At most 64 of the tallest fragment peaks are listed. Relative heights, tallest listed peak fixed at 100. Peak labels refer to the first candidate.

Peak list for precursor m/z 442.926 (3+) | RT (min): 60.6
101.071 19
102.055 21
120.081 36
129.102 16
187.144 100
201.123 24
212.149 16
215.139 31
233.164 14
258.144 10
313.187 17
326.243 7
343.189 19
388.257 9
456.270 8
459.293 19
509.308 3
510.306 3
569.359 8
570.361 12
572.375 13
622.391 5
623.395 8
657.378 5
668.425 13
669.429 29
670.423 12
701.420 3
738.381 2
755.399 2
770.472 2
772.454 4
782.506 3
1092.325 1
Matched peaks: y3 at 388.257 | y4 at 459.293 | y5 at 572.375 | y6 at 701.420 | y7 at 772.454 | b3 at 313.187 | b7 at 755.399 | y1-H2O at 129.102 | y2-NH3 at 258.144 | imm(Q) at 101.071 | imm(E) at 102.055
ID: IAQLEAELALQK (99%)
Calculated mass: 1325.7555 Da | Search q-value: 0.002 | Protein: Pre-mRNA-splicing regulator WTAP (Wtap, Q9ER69) | Species: Mus musculus

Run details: Sample organism: Mus musculus. Sample details: material: nuclear extract; extract: GFP-trap immunoprecipitate. Digested with trypsin. Spectra from Q Exactive HF-X, fragmentation method HCD.